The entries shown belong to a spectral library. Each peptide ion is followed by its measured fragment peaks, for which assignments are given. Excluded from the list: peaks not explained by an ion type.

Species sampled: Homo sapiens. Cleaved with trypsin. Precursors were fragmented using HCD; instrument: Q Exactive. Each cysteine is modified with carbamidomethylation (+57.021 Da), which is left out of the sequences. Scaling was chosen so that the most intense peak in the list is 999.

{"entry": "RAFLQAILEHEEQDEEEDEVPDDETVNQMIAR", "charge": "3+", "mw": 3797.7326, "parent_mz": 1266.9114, "Mz": [1616.757, 1487.714, 1388.644, 1260.909, 1206.048, 1179.654, 1176.564, 1156.514, 1091.998, 1061.537, 1042.598, 1034.485, 1014.606, 969.960, 932.493, 913.557, 905.436, 885.566, 840.916, 800.475, 783.904, 783.406, 772.477, 732.382, 719.375, 694.824, 687.396, 654.854, 618.336, 616.352, 590.336, 328.113, 267.107, 246.155, 175.118, 110.071], "rel": [62, 88, 999, 99, 844, 79, 142, 314, 251, 145, 262, 97, 97, 105, 75, 152, 101, 63, 228, 171, 70, 58, 92, 107, 85, 55, 83, 82, 52, 61, 48, 51, 59, 98, 138, 293], "ann": ["y14", "y13", "y12", "precursor-H2O³⁺", "b20²⁺", "b10", "y10", "b19²⁺", "b18²⁺", "y9", "b9", "b17²⁺", "a9", "b16²⁺", "y8", "b8", "b15²⁺", "a8", "b14²⁺", "b7", "b13²⁺ 13C", "b13²⁺", "a7", "y6", "b12²⁺", "y12²⁺", "b6", "b11²⁺", "y5", "b5", "b10²⁺", "internal-PDD", "internal-EH", "y2", "y1", "immonium H"]}
How sure: secure, 99%

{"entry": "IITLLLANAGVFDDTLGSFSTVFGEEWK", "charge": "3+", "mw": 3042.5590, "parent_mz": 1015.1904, "Mz": [1373.631, 1316.611, 1229.580, 1189.061, 1153.532, 1082.511, 1079.688, 1052.478, 995.478, 980.621, 923.594, 894.426, 852.564, 795.364, 738.514, 667.474, 648.296, 591.276, 554.390, 536.380, 462.237, 444.226, 441.306, 423.296, 413.314, 378.127, 333.192, 328.222, 310.212, 263.102, 243.108, 235.107, 227.175, 215.138, 207.113, 199.180, 197.128, 187.144, 187.071, 186.087, 159.091, 147.113, 130.086, 129.102, 120.081], "rel": [581, 196, 236, 82, 79, 510, 166, 78, 282, 83, 283, 220, 94, 772, 231, 299, 539, 149, 434, 134, 171, 139, 446, 267, 91, 111, 385, 541, 434, 84, 82, 117, 411, 268, 100, 431, 128, 168, 101, 133, 213, 321, 159, 173, 999], "ann": ["y12", "y11", "y10", "y22²⁺", "y21²⁺", "y9", "b11", "y19-NH3²⁺", "y8", "b10", "b9", "y7", "b8", "y6", "b7", "b6", "y5", "y4", "b5", "b5-H2O", "y3", "y3-H2O", "b4", "b4-H2O", "a4", "internal-FDD", "y2", "b3", "b3-H2O", "internal-FD", "internal-NAG", "internal-SF", "b2", "internal-IT", "internal-SF-CO", "a2", "internal-IT-H2O", "internal-IT-CO", "internal-GE", "internal-AN", "immonium W", "y1", "y1-NH3", "y1-H2O", "immonium F"]}
How sure: secure, 99%

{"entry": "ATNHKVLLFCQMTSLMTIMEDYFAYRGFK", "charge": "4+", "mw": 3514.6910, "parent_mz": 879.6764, "Mz": [1640.773, 1539.732, 1426.637, 1295.608, 1172.564, 1166.553, 1102.522, 1051.532, 1036.992, 1024.592, 986.466, 888.469, 886.411, 877.533, 875.927, 875.680, 875.430, 820.902, 816.402, 764.440, 741.402, 722.363, 670.364, 656.842, 651.358, 592.812, 552.286, 512.800, 439.269, 424.192, 308.105, 289.096, 233.095, 215.083, 201.122, 173.128, 147.112, 136.075, 133.043, 129.102, 120.080, 110.071], "rel": [180, 187, 572, 389, 163, 493, 263, 403, 518, 206, 278, 299, 191, 286, 666, 594, 563, 162, 155, 331, 302, 312, 173, 342, 206, 227, 181, 172, 153, 191, 190, 279, 175, 162, 183, 155, 171, 481, 304, 297, 999, 249], "ann": ["y13", "y12", "y11", "y10", "precursor³⁺", "y9", "y18²⁺", "y8", "y17²⁺", "b9", "y16²⁺", "y7", "y14²⁺", "b8", "precursor-NH3⁴⁺ 13C2", "precursor-NH3⁴⁺ 13C", "precursor-NH3⁴⁺", "y13²⁺", "b14²⁺", "b7", "y6", "b12²⁺", "y5", "b11²⁺", "b6", "b10²⁺", "b5", "b9²⁺", "b8²⁺", "b4", "internal-FC", "internal-CQ", "internal-MT", "internal-MT-H2O", "internal-SL", "internal-SL-CO", "y1", "immonium Y", "immonium C(cam)", "y1-H2O", "immonium F", "immonium H"]}
How sure: secure, 99%

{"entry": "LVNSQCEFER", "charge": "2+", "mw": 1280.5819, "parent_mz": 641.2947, "Mz": [1168.504, 1069.432, 1052.409, 1051.420, 955.390, 937.372, 868.357, 851.324, 740.300, 723.279, 632.785, 632.288, 584.753, 580.270, 562.259, 542.290, 535.219, 526.712, 526.215, 451.227, 437.145, 434.681, 434.201, 414.233, 330.139, 327.202, 312.129, 304.160, 301.150, 290.077, 287.133, 277.117, 272.068, 262.084, 249.123, 216.097, 214.119, 213.159, 202.081, 185.164, 184.071, 175.118, 174.086, 158.091, 133.043, 120.080, 112.087], "rel": [47, 954, 134, 33, 339, 19, 179, 58, 371, 21, 194, 93, 80, 122, 27, 44, 307, 54, 52, 153, 19, 29, 24, 42, 65, 140, 32, 93, 20, 57, 28, 34, 43, 19, 27, 49, 45, 524, 80, 999, 21, 295, 51, 37, 24, 36, 22], "ann": ["y9", "y8", "y8-NH3", "y8-H2O", "y7", "y7-H2O", "y6", "y6-NH3", "y5", "y5-NH3", "precursor-NH3²⁺", "precursor-H2O²⁺", "y9²⁺", "y4", "y4-H2O", "b5", "y8²⁺", "y8-NH3²⁺", "y8-H2O²⁺", "y3", "internal-CEF", "y6²⁺", "y3-NH3", "b4", "internal-NSQ", "b3", "internal-NSQ-H2O", "y2", "internal-VNS", "internal-CE", "y2-NH3", "internal-EF", "internal-CE-H2O", "internal-CE-CO", "internal-EF-CO", "internal-SQ", "internal-VN", "b2", "internal-NS", "a2", "internal-NS-H2O", "y1", "internal-NS-CO", "y1-NH3", "immonium C(cam)", "immonium F", "immonium R-NH3"]}
How sure: secure, 99%

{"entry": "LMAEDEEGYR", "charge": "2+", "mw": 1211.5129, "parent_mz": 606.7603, "Mz": [1099.431, 968.391, 951.369, 950.386, 897.353, 879.341, 768.312, 653.285, 635.278, 597.755, 550.217, 524.244, 507.222, 484.700, 445.213, 431.141, 395.201, 378.176, 374.118, 356.108, 338.180, 332.123, 321.155, 316.168, 316.113, 298.102, 259.092, 245.131, 241.081, 221.092, 217.136, 203.084, 201.087, 193.097, 175.118, 175.089, 173.091, 158.092, 136.075, 112.086], "rel": [150, 999, 24, 15, 259, 27, 250, 212, 20, 18, 44, 119, 19, 25, 17, 12, 180, 34, 21, 21, 28, 18, 42, 78, 85, 26, 17, 373, 17, 25, 839, 40, 76, 75, 185, 78, 60, 79, 148, 25], "ann": ["y9", "y8", "y8-NH3", "y8-H2O", "y7", "y7-H2O", "y6", "y5", "y5-H2O", "precursor-H2O²⁺", "y9²⁺", "y4", "y4-NH3", "y8²⁺", "b4", "internal-DEEG", "y3", "y3-NH3", "internal-EDE", "internal-EDE-H2O", "y2", "internal-MAE", "y2-NH3", "b3", "internal-AED", "internal-AED-H2O", "internal-EE", "b2", "internal-EE-H2O", "internal-GY", "a2", "internal-MA", "internal-AE", "internal-GY-CO", "y1", "internal-MA-CO", "internal-AE-CO", "y1-NH3", "immonium Y", "immonium R-NH3"]}
How sure: secure, 99%